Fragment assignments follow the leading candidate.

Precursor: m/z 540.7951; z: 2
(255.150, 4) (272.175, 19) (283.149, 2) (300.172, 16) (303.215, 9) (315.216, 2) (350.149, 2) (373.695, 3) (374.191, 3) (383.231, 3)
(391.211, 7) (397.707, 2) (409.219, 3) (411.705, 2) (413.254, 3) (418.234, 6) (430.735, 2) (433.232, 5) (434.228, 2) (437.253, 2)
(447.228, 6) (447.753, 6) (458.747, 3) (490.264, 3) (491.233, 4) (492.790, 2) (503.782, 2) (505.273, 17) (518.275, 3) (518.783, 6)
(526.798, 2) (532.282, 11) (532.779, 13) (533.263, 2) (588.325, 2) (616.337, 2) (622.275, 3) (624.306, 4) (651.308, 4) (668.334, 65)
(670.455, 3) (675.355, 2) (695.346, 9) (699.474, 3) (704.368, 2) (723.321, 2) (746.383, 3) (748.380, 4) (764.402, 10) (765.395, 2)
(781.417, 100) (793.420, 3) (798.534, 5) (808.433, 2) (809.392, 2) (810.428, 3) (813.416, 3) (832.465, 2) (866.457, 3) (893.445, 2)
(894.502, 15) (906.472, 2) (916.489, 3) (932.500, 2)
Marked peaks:
ion	m/z
y2	303.22
y4	505.27
y5	668.33
y6	781.42
y6²⁺	391.21
y7	894.50
y7²⁺	447.75
b2	300.17
b3	413.25
b7	906.47
y5-NH3	651.31
y6-NH3	764.40
a2	272.18
parent-NH3²⁺	532.28
parent-NH3²⁺ isotope	532.78
Sequences that fit:
1) WLIYDSKR, almost certain, 99%
Theoretical neutral mass: 1079.5764 Da
Error: -0.7 ppm
Backbone bonds with an ion: 6 of 7
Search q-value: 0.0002
Order not fixed by the main ion series: D5-S6

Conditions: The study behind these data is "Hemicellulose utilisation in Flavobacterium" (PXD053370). The biological material was derived from Flavobacterium sp. F52. Sample details: strain: DSM2064 (UW101); material: whole cells; medium: minimal A medium with xyloglucan. Digest: trypsin. Analysis was carried out on Orbitrap Fusion.